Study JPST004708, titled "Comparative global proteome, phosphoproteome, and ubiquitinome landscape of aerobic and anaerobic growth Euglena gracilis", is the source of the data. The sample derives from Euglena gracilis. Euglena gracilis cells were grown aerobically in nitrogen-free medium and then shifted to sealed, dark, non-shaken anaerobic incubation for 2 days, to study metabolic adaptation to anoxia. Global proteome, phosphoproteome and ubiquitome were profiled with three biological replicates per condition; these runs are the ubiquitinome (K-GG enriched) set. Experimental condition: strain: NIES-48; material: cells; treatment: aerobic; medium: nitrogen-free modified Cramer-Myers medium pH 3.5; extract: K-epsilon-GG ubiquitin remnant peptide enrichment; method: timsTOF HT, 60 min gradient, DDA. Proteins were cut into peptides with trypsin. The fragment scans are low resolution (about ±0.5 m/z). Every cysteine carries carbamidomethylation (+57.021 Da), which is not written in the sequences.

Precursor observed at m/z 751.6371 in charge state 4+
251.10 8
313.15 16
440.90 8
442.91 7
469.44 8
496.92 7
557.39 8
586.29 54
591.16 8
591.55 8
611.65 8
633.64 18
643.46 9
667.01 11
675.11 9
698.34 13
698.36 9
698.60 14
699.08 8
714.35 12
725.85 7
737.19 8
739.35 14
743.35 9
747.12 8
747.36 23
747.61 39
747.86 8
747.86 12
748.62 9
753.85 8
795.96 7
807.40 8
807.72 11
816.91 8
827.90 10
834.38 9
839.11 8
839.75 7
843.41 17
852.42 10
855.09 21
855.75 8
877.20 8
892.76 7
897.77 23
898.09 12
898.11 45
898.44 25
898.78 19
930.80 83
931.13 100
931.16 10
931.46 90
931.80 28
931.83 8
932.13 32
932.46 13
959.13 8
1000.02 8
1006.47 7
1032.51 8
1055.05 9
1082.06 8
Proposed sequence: NVVEGHFNIYKAARGELVYEQPLGDGK
Conf.: 0.99
Other contenders: nothing close
Mods: none | Chemical formula: C135H207N37O41 | Backbone bonds with an ion: 9 of 26 | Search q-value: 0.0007 | Protein match: malate synthase (MS-ICL, Q8LPA6) | Measured neutral mass: 3002.519 Da | Order taken from the database: N1-V2, G5-K11, A13-V18, P22-K27
Fragment matches:
586.29	y6
714.35	y7 +Q
843.41	y8 +E
1006.47	y9 +Y
816.91	y15++
852.42	y16++ +A
855.09	y23+++
898.11	y24+++ +E
931.13	y25+++ +V
313.15	b3 +NVV
1000.02	b18++
667.01	b18+++
747.36	parent-H2O++++